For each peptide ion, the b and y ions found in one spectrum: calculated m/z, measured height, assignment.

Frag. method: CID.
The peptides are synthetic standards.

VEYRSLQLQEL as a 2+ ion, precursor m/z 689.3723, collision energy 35
229.118(300) b2, 261.145(600) y2, 389.203(1000) y3, 493.785(200) y8++, 495.274(200) b8++, 502.287(2100) y4, 548.283(1100) b4, 559.304(2000) b9++, 575.317(700) y9++, 623.825(10000) b10++,
630.346(1200) y5, 635.315(200) b5, 743.430(100) y6, 748.399(1700) b6, 830.462(500) y7, 876.457(4099) b7, 986.563(100) y8, 989.541(3101) b8, 1117.600(3701) b9, 1149.626(500) y9,
1246.643(100) b10

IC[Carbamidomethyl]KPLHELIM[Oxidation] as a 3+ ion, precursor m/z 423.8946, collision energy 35
166.053(2300) y1, 274.122(700) b2, 279.137(300) y2, 375.210(100) b6++, 439.731(200) b7++, 496.273(2700) b8++, 499.270(400) b4, 552.815(10000) b9++, 578.796(700) y9++

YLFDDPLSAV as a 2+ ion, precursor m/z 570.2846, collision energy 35
189.123(847) y2, 276.155(1356) y3, 277.155(339) b2, 389.239(170) y4, 424.223(1187) b3, 486.292(9321) y5, 539.250(4067) b4, 601.319(1356) y6, 654.277(10000) b5, 716.346(678) y7,
751.330(170) b6, 863.415(847) y8, 864.414(5762) b7, 951.446(4067) b8, 1022.483(7964) b9

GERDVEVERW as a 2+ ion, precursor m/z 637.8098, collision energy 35
343.172(200) b3, 361.198(1100) y2, 458.199(900) b4, 490.241(300) y3, 535.765(1100) b9++, 544.778(10000) y8++, 557.268(200) b5, 589.309(1200) y4, 686.310(1300) b6, 718.352(500) y5,
785.379(600) b7, 817.420(1000) y6, 914.421(1400) b8, 932.447(700) y7

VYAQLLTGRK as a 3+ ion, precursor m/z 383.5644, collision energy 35
263.139(1000) b2, 408.259(200) y7++, 443.777(10000) y8++, 461.283(300) y4, 525.309(4399) y9++, 575.319(100) b5

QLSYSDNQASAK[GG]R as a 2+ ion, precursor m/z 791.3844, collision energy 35
242.150(400) b2, 329.182(500) b3, 417.257(2800) y2, 444.736(300) y7++, 488.294(3301) y3, 492.245(200) b4, 502.249(100) y8++, 545.765(1700) y9++, 575.326(7500) y4, 579.277(300) b5,
627.297(2000) y10++, 646.363(5298) y5, 670.813(6401) y11++, 694.304(1000) b6, 727.355(800) y12++, 774.422(10000) y6, 808.347(200) b7, 888.465(5200) y7, 936.406(300) b8, 1003.492(2900) y8,
1007.443(500) b9, 1090.524(5498) y9, 1094.475(300) b10, 1165.512(300) b11, 1253.587(1600) y10, 1340.619(2600) y11, 1407.650(800) b12